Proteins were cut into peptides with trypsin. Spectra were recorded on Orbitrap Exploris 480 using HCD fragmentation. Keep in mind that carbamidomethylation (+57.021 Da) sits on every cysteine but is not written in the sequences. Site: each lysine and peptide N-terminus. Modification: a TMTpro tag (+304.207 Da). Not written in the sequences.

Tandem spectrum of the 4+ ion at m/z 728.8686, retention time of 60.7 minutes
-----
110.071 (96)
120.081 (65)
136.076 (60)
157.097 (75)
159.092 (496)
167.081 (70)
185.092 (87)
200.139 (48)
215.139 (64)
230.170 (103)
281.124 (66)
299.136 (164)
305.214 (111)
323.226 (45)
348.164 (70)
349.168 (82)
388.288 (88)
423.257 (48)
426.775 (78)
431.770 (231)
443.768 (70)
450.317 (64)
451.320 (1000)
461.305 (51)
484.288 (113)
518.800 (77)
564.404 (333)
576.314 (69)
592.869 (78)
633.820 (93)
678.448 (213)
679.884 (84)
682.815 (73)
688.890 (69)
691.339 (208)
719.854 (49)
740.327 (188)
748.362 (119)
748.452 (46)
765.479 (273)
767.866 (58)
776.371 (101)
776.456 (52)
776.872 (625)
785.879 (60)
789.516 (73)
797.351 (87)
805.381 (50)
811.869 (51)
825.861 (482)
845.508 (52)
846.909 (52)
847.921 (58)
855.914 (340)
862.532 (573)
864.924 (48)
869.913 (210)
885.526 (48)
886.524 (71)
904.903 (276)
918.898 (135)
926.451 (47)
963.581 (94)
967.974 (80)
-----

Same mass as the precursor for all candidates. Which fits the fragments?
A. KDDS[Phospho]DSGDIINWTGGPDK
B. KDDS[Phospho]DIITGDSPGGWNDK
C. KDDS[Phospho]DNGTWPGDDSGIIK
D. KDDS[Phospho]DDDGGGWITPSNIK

Candidate D: KDDS[Phospho]DDDGGGWITPSNIK. The b and y ion matches total 3 for A, 3 for B, 4 for C and 15 for D.

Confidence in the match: confident, 99%
Interpreted peaks: 451.320 = y1; 564.404 = y2; 678.448 = y3; 765.479 = y4; 862.532 = y5; 431.770 = y5(2+); 963.581 = y6; 688.890 = y10(2+); 426.775 = b2(2+); 484.288 = b3(2+); 682.815 = b6(2+); 740.327 = b7(2+); 797.351 = b9(2+); 825.861 = b10(2+); 918.898 = b11(2+); 748.452 = y4-17; 845.508 = y5-17; 423.257 = y5-17(2+); 518.800 = b4-98(2+); 576.314 = b5-98(2+); 633.820 = b6-98(2+); 691.339 = b7-98(2+); 719.854 = b8-98(2+); 748.362 = b9-98(2+); 776.872 = b10-98(2+); 869.913 = b11-98(2+); 926.451 = b12-98(2+); 157.097 = int PS-28; 167.081 = int PS-18; 185.092 = int PS; 215.139 = int IT; 281.124 = int PSN-18; 299.136 = int PSN; 159.092 = immonium W; 305.214 = whole tag